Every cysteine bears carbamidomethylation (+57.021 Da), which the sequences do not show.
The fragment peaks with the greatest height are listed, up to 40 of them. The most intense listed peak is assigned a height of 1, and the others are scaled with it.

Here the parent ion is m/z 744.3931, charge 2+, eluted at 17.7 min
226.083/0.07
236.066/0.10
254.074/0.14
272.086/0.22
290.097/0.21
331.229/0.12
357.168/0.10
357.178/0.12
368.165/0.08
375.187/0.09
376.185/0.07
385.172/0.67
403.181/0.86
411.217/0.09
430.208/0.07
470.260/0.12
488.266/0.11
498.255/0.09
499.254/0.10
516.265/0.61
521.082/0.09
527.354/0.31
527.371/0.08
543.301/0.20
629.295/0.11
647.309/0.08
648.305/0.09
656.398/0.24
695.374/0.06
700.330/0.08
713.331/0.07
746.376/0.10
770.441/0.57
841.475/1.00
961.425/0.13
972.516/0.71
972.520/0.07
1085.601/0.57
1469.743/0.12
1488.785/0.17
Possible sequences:
- DSSIIMANEPVAIK, confident
Mods: none
Monoisotopic mass: 1486.7701 Da
Precursor error: +1.0 ppm
Bond coverage: 8 of 13
From protein: Casein kinase I homolog 3 (YCK3, P39962)
Residues: 47-60
Stretches of unproven order: D1-S3, P10-V11, A12-K14
Peak assignments:
| m/z | ion |
|---|---|
| 272.09 | b3-H2O |
| 290.10 | b3 |
| 331.23 | y3 |
| 375.19 | a4 |
| 385.17 | b4-H2O |
| 403.18 | b4 |
| 430.21 | int(IMAN) |
| 498.26 | b5-H2O |
| 516.27 | b5 |
| 527.35 | y5 |
| 543.30 | y10++ |
| 629.30 | b6-H2O |
| 647.31 | b6 |
| 656.40 | y6 |
| 700.33 | b7-H2O |
| 770.44 | y7 |
| 841.48 | y8 |
| 961.43 | b9 |
| 972.52 | y9 |
| 1085.60 | y10 |

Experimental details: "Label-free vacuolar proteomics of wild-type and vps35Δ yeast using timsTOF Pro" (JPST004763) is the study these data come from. Sample: Saccharomyces cerevisiae. Sample details: strain: BY4741; material: isolated vacuoles; genotype: wild type; time: stationary phase. Digestion protease: trypsin. MS/MS acquired on timsTOF Pro.